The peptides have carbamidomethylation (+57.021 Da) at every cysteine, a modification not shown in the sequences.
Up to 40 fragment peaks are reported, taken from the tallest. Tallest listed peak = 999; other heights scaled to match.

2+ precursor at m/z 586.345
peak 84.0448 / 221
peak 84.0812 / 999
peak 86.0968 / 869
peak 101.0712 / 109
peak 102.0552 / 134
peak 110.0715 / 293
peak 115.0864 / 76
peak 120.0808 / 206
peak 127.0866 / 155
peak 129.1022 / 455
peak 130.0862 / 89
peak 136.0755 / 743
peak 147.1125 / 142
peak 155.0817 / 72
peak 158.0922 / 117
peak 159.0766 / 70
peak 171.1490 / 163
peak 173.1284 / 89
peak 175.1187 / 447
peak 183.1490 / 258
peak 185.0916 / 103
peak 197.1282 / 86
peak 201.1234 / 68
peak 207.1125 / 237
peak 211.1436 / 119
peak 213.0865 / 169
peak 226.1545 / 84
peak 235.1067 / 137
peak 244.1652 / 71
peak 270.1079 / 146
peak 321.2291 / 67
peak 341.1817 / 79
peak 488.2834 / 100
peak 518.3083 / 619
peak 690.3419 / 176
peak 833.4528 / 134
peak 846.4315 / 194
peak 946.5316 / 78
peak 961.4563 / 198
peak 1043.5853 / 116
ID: KPLTVDPVFR
Reliability: near certain, 99%
Alternatives: nothing close
Mods: none
Calculated mass: 1170.6761 Da
Explained intensity: 43%
Bonds covered: 5 of 9
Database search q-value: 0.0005
Order not shown by the fragments: T4-D6, P7-F9
Ion assignments: 84.08 K-NH3 immonium, 86.10 L/I immonium, 518.31 y4, 175.12 y1, 120.08 F immonium, 833.45 y7, 158.09 y1-NH3, 1043.59 y9, 226.15 b2, 946.53 y8, 321.23 b3-H2O
Likely interfering peptide: LPDGVSDEALR [z=2] - 211.14 b2, 488.28 y4, 690.34 y6, 846.43 y8, 961.46 y9

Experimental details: Digestion enzyme: trypsin. The technique used to fragment the peptides was HCD.